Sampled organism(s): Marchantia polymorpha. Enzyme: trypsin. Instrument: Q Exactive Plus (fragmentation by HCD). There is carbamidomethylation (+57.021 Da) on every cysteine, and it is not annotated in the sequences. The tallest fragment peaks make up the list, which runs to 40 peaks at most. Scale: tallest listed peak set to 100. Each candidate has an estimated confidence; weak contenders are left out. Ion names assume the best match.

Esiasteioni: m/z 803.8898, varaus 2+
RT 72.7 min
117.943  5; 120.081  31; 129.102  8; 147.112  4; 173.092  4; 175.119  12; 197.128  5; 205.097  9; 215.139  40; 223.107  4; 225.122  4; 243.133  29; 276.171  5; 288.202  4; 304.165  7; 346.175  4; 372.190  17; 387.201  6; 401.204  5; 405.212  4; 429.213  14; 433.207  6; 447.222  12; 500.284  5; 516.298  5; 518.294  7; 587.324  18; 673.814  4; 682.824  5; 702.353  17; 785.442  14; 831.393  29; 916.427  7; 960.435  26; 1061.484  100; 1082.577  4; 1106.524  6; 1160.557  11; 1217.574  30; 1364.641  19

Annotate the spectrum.
175.119: y(1), 288.202: y(2), 587.324: y(5), 702.353: y(6), 831.393: y(7), 960.435: y(8), 1061.484: y(9), 1160.557: y(10), 1217.574: y(11), 1364.641: y(12), 682.824: y(12)(2+), 243.133: b(2), 447.222: b(4), 673.814: y(12)-18(2+), 225.122: b(2)-18, 372.190: b(3)-18, 429.213: b(4)-18, 215.139: a(2), 205.097: int(FG), 304.165: int(FGV), 405.212: int(FGVT), 120.081: imm F

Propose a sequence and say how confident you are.
EIFGVTEEDANNIR
Certainty: 99%
Close rivals: none found